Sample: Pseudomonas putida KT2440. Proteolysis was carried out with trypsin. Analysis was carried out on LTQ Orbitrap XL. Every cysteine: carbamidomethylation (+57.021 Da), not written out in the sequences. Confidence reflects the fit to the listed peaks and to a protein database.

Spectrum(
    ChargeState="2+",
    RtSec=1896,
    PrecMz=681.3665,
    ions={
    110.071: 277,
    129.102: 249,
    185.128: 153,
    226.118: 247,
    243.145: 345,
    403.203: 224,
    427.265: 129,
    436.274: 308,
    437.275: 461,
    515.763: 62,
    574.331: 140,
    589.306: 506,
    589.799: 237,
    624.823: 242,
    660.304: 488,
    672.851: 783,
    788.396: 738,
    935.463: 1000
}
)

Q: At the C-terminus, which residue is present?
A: Residue: arginine (R).

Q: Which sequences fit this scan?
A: LANKFKQEGNGR (confident)

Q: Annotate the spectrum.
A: y4 = 403.203; y6 = 660.304; y7 = 788.396; y8 = 935.463; y10 2+ = 589.306; y11 2+ = 624.823; b2 = 185.128; b4 = 427.265; b5 = 574.331; prec-NH3 2+ = 672.851; internal NK = 243.145

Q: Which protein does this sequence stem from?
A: Glyceraldehyde-3-phosphate dehydrogenase (gapB, Q88KZ0), residues 101 to 112.

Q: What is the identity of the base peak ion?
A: m/z 935.463 is due to y8, that is, the last 8 residues (FKQEGNGR), charge 1+.

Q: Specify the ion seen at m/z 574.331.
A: The identity of the m/z 574.331 peak is b5: the first 5 residues (LANKF), charge 1+.

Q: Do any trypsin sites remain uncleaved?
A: Missed cleavages: 2; C-terminal to K4 and K6.